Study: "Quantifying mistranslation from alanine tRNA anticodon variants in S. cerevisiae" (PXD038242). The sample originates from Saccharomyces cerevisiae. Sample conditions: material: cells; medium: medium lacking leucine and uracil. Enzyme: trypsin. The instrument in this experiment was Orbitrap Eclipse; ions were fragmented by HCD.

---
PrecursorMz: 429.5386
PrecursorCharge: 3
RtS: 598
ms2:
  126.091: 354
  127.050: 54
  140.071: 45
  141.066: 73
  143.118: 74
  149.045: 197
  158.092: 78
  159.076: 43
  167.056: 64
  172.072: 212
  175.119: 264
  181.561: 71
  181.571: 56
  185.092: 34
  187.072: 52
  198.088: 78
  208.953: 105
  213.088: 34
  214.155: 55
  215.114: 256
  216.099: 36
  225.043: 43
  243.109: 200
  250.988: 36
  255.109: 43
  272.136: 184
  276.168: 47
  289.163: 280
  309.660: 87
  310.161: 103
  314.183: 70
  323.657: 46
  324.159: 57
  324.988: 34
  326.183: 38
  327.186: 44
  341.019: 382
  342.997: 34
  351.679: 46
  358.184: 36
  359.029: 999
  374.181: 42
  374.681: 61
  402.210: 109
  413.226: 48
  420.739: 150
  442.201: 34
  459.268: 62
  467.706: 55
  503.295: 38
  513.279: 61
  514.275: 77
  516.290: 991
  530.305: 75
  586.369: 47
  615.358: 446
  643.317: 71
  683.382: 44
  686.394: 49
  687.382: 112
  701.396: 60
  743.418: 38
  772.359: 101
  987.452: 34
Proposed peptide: LGESQEETHTR
Estimated confidence: 90%
Molecular formula: C51H83N17O22 | Calculated monoisotopic mass: 1285.5899 Da | Share of listed intensity explained: 11% | Bonds covered: 7 of 10 | From protein: Probable di- and tripeptidase DUG2 (DUG2, P38149) | Protein positions: 60-70 | Measured neutral mass: 1285.594 Da
Fragment annotation:
| m/z | ion |
|---|---|
| 143.118 | a2 |
| 158.092 | y1-17 |
| 175.119 | y1 |
| 276.168 | y2 |
| 413.226 | y3 |
| 442.201 | y7-17(2+) |
| 514.275 | y4 |
| 643.317 | y5 |
| 772.359 | y6 |
| 987.452 | y8 |